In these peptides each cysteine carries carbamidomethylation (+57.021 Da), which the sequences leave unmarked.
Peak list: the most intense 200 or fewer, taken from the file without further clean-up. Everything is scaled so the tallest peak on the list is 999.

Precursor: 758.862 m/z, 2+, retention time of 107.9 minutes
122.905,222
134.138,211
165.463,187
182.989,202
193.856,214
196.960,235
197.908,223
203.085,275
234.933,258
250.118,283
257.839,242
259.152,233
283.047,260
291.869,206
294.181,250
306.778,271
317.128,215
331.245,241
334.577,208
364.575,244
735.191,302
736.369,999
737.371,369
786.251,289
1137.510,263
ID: MANYSTIPVMDFK [high]
Mods: none; Chemical formula: C68H105N15O20S2; Share of listed intensity explained: 31%; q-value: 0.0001; Residues the ladder does not order: M1-A2, Y4-I7, P8-D11, F12-K13
Assignments: y_2+ +FK at 294.181, y_6+ at 736.369, b_2+ +MA at 203.085, b_3+ +N at 317.128, y_6+ M+1 at 737.371

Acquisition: Organism of origin: Sparus aurata. Sample details: material: liver; trial: net handling; time: 45 days. Protease used: trypsin. Note that the instrument was Q Exactive.